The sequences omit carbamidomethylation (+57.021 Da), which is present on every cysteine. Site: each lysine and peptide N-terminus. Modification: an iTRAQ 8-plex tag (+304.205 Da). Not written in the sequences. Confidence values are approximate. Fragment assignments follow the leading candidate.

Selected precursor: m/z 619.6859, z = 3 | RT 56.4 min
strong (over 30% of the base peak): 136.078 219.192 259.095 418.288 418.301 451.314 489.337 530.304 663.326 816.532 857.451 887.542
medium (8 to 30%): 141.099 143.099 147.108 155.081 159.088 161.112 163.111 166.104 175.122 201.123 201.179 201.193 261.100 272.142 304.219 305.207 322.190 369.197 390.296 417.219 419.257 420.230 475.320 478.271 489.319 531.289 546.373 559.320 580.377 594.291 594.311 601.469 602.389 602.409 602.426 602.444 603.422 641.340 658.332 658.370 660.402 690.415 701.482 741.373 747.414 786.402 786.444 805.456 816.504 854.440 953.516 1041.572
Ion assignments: 489.337 is b2; 887.542 is b6; 418.301 is b1; 857.451 is y7; 530.304 is y4; 175.122 is y1; 417.219 is y3; 953.516 is y8-NH3; 602.426 is b3; 658.370 is y5; 390.296 is a1; 816.504 is b5; 641.340 is y5-NH3; 701.482 is b4; 1041.572 is y9
Best hit: IALVDALAQQIQNR [0.99]
Chemical formula: C74[13C]7H141N24[15N]O24
Share of listed intensity explained: 30%
Bonds covered: 11 of 13
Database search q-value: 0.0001
Precursor neutral mass: 1856.036 Da
Residues whose order the peaks leave open: A8-Q9, Q12-N13

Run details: In terms of species, the sample is from Arachis hypogaea. The sample: run type: fraction series; material: shell; extract: high-pH reversed-phase peptide fraction; itraq channels: mixed treatment conditions. The proteins had been digested by trypsin. Instrument of acquisition: TripleTOF 5600.